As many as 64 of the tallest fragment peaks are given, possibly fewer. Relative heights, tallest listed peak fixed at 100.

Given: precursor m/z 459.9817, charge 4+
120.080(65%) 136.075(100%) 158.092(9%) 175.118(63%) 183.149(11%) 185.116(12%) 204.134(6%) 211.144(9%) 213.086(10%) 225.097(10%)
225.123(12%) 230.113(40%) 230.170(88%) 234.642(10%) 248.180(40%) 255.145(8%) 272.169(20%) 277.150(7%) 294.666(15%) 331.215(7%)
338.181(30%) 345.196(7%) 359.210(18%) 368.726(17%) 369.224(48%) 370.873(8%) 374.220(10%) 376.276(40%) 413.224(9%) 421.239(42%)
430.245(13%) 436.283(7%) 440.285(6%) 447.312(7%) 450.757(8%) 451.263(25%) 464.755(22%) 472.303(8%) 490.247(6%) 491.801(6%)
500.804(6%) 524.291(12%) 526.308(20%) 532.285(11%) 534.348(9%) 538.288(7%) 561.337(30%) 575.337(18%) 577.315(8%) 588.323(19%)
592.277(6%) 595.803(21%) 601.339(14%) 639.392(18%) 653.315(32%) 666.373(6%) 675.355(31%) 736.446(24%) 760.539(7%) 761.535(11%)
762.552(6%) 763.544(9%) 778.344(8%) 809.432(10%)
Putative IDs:
1. (+229.16)-ARPATDSFDDYPPR (prob. 0.99)
Calculated mass: 1835.9005 Da | Explained intensity: 45% | Bonds covered: 8 of 13 | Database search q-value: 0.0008 | Protein: Eukaryotic translation initiation factor 4B (EIF4B, P23588) | Protein's organism: Homo sapiens | Residues whose order the peaks leave open: A1-D6
Labelled peaks: F immonium = 120.080, Y immonium = 136.075, y1-NH3 = 158.092, y1 = 175.118, y3++ = 185.116, intact tag = 230.170, y2-NH3 = 255.145, y2 = 272.169, y3 = 369.224, b6++ = 421.239, b2-NH3 = 440.285, b7++ = 464.755, y4 = 532.285, b8++ = 538.288, b9++ = 595.803, b10++ = 653.315

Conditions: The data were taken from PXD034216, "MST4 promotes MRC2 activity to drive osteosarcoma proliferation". Derived from Homo sapiens. The sample: strain: SaOS-2; material: osteosarcoma cells; tmt mix: MST4 overexpression and empty vector control, three replicates each. The peptides come from proteins digested with trypsin. Setup: Orbitrap Fusion, HCD.